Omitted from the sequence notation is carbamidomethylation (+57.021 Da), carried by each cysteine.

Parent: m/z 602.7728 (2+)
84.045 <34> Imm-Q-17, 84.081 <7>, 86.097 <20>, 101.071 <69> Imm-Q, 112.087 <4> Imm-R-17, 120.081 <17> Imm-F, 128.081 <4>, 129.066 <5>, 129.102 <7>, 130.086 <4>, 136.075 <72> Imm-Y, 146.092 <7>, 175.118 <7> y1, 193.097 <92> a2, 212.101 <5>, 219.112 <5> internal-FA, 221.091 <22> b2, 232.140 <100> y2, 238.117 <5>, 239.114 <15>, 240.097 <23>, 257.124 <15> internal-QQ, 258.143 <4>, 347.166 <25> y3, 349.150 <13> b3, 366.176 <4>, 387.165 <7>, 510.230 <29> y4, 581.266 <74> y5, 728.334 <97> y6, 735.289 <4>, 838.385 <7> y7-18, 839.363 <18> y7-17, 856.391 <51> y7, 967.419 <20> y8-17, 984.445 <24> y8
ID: GYQQFAYDGR - very strong
Chemical formula: C54H73N15O17 | Calculated mass: 1203.5309 Da | Precursor error: +0.1 ppm

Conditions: The digesting enzyme was trypsin. Spectra were acquired on Q Exactive Plus.